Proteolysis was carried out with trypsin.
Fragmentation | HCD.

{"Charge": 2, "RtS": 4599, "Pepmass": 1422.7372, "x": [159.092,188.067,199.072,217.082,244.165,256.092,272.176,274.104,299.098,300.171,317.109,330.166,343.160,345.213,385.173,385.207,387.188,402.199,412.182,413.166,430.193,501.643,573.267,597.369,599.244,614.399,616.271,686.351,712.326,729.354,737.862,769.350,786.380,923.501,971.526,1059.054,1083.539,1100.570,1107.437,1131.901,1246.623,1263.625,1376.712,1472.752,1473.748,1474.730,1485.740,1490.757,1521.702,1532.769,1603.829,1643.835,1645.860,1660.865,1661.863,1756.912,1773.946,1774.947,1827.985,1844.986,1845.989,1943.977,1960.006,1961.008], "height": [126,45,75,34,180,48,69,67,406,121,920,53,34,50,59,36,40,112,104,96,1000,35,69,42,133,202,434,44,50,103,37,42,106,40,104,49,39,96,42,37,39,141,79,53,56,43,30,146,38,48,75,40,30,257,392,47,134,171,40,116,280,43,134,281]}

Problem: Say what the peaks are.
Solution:
m/z 244.165: y2+ +PK
m/z 345.213: y3+ +T
m/z 614.399: y5+ +RL
m/z 971.526: y8+ +QND
m/z 1100.570: y9+ +E
m/z 1263.625: y10+ +Y
m/z 1376.712: y11+ +I
m/z 1490.757: y12+ +N
m/z 1603.829: y13+ +L
m/z 1660.865: y14+ +G
m/z 1773.946: y15+ +L
m/z 1844.986: y16+ +A
m/z 1960.006: y17+ +D
m/z 188.067: b2+ +[Carbamyl]-GS
m/z 317.109: b3+ +E
m/z 430.193: b4+ +L
m/z 616.271: b5+ +W
m/z 729.354: b6+ +L
m/z 786.380: b7+ +G
m/z 597.369: y5-NH3+
m/z 1083.539: y9-NH3+
m/z 1472.752: y12-H2O+
m/z 1643.835: y14-NH3+
m/z 1756.912: y15-NH3+
m/z 299.098: b3-H2O+
m/z 412.182: b4-H2O+
m/z 402.199: a4+
m/z 199.072: int(SE-H2O)
m/z 217.082: int(SE)
m/z 272.176: int(LW-CO)
m/z 300.171: int(LW)
m/z 330.166: int(SEL)
m/z 343.160: int(GVDA)
m/z 385.207: int(LGVD)
m/z 159.092: W immonium
m/z 1473.748: y12-H2O+ M+1
m/z 1661.863: y14+ M+1
m/z 1774.947: y15+ M+1
m/z 1961.008: y17+ M+1

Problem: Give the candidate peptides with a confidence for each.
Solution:
* [Carbamyl]-GSELWLGVDALGLNIYEQNDRLTPK 99%

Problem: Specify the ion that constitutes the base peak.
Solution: mz=430.193; ion=b4+; description=the first 4 residues (GSEL), charge 1+

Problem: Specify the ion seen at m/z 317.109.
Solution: That's b3+ at m/z 317.109, in other words the first 3 residues (GSE), charge 1+.

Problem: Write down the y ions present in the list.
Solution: y2, y3, y5, y8, y9, y10, y11, y12, y13, y14, y15, y16 and y17.

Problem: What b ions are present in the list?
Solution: b2, b3, b4, b5, b6 and b7.